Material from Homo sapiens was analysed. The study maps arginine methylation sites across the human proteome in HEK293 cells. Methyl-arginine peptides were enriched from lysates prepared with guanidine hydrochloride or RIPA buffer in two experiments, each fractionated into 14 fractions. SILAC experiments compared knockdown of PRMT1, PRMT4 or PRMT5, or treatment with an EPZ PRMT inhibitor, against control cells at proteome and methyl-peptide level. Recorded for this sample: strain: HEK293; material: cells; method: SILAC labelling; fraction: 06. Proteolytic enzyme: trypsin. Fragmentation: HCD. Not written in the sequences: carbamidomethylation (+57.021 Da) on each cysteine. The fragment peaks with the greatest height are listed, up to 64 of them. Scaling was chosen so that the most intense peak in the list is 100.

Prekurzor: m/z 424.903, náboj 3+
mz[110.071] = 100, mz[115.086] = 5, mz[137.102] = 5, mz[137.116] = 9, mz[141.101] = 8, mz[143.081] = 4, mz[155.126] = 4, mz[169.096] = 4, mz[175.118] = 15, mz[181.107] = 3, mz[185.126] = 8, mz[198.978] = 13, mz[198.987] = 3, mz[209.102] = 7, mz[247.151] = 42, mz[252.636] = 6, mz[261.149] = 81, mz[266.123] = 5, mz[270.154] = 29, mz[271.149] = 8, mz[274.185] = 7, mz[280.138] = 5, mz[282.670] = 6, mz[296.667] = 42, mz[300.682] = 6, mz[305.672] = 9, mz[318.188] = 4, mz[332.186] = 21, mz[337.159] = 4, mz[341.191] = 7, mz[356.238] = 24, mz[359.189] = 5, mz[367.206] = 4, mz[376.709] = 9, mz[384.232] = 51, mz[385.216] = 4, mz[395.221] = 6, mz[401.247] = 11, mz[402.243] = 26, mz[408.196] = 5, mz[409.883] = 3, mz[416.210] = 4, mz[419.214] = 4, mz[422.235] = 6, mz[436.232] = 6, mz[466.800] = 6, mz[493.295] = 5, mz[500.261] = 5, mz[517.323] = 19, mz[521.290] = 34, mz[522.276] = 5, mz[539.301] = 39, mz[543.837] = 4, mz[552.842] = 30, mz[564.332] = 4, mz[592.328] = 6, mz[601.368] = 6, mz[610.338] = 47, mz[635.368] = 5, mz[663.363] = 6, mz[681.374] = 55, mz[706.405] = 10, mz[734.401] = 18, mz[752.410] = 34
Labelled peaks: y1 at 175.118 | y2 at 274.185 | y3 at 402.243 | y4 at 539.301 | y4(2+) at 270.154 | y5 at 610.338 | y5(2+) at 305.672 | y6 at 681.374 | y6(2+) at 341.191 | y7 at 752.410 | y7(2+) at 376.709 | b2 at 271.149 | b3 at 384.232 | b4 at 521.290 | b4(2+) at 261.149 | b5 at 592.328 | b5(2+) at 296.667 | b6 at 663.363 | b6(2+) at 332.186 | b7 at 734.401 | b8(2+) at 436.232 | b9(2+) at 500.261 | y3-NH3 at 385.216 | y4-NH3 at 522.276 | b3-NH3 at 367.206 | b4-NH3(2+) at 252.636 | b7-NH3(2+) at 359.189 | a3 at 356.238 | a4 at 493.295 | a5 at 564.332 | a6 at 635.368 | a7 at 706.405 | internal AA-CO at 115.086 | internal AA at 143.081 | internal HA-CO at 181.107 | internal HA at 209.102 | internal HQ at 266.123 | internal HAA at 280.138 | internal AHQ at 337.159 | internal AAHQ at 408.196 | immonium H at 110.071
Candidate sequences:
1. RNIHAAAHQVR 0.99
PTMs: none
Calculated mass: 1271.6959 Da
Explained intensity: 78%
Bonds covered: 9 of 10
Protein match: U3 small nucleolar RNA-associated protein 14 homolog A (UTP14A, Q9BVJ6)
Protein positions: 673-683
Protein's organism: Homo sapiens
Precursor neutral mass: 1271.687 Da
Stretches of unproven order: R1-N2